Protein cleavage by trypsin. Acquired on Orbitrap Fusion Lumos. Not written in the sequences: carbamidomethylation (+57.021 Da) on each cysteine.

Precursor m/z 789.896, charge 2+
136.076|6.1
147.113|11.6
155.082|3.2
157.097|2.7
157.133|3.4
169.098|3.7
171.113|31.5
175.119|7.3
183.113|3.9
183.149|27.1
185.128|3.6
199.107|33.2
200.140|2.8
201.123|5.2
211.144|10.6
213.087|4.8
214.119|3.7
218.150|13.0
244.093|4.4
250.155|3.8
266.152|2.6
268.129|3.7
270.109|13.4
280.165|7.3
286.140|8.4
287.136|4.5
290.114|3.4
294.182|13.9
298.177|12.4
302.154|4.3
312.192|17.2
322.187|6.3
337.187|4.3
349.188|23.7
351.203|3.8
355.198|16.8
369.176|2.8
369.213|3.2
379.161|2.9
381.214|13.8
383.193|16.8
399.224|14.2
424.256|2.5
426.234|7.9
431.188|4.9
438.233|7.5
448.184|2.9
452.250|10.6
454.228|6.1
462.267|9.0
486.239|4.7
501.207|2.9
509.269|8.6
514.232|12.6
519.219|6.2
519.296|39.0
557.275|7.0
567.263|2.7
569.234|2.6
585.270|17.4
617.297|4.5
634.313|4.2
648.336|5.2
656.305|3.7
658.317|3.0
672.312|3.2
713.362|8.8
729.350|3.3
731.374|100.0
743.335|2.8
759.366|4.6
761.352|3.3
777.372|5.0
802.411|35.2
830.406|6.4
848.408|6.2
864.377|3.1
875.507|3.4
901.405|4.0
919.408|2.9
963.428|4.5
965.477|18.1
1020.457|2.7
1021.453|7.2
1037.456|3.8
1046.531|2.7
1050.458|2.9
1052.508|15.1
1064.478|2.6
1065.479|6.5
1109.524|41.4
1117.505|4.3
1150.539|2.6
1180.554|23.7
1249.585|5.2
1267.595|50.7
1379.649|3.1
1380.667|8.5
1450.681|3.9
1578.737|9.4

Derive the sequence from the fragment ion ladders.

Charge 2+ and m/z 789.896 put the neutral mass of the precursor at 1577.777 Da.

y series, reading in from the C-terminus, initial value water plus a proton (19.018):
y1 147.113: +128.095 = K
y2 218.150: +71.037 = A
y3 349.188: +131.038 = M
y4 462.267: +113.079 = L/I
y5 519.296: +57.029 = G
y6 634.313: +115.017 = D
y7 731.374: +97.061 = P
y8 802.411: +71.037 = A
y9 965.477: +163.066 = Y
y10 1052.508: +87.031 = S
y11 1109.524: +57.016 = G
y12 1180.554: +71.030 = A
y13 1267.595: +87.041 = S
y14 1380.667: +113.072 = L/I
From the last y ion up to MH+: 198.12 = maybe P + T, or V + V; order not shown

The b series is read from the N-terminus and starts from a proton (1.007):
b2 199.107: +198.100 = maybe P + T; order not shown
b3 312.192: +113.085 = L/I
b4 399.224: +87.032 = S
b ion 777.372: +378.148 = an unread stretch
b ion 848.408: +71.036 = A
b ion 1117.505: +269.097 = an unread stretch

Partial sequence: [gap 198.100]LSAGSYAPDGLMAK. Each L may be isoleucine.

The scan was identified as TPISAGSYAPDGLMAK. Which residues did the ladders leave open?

- TP: calculated 198.100, observed 198.100
Total: 1577.776 Da calculated, 1577.777 Da from the precursor.

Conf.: confident, 99%
Peak labels:
mz,ion
136.076,imm. Y
147.113,y1
169.098,int. AP
171.113,a2
183.149,int. PI-CO
199.107,b2
200.140,y2-H2O
201.123,y2-NH3
211.144,int. PI
213.087,int. PD
218.150,y2
270.109,int. PDG
280.165,int. PIS-H2O
286.140,int. DGL
294.182,b3-H2O
298.177,int. PIS
302.154,int. GLM
312.192,b3
349.188,y3
369.213,int. PISA
379.161,int. AGSY
381.214,b4-H2O
383.193,int. PDGL
399.224,b4
426.234,int. PISAG
452.250,b5-H2O
462.267,y4
509.269,b6-H2O
514.232,int. PDGLM
519.296,y5
585.270,int. PDGLMA
617.297,y6-NH3
634.313,y6
713.362,y7-H2O
731.374,y7
759.366,b8-H2O
777.372,b8
802.411,y8
830.406,b9-H2O
848.408,b9
965.477,y9
1052.508,y10
1109.524,y11
1117.505,b12
1180.554,y12
1249.585,y13-H2O
1267.595,y13
1380.667,y14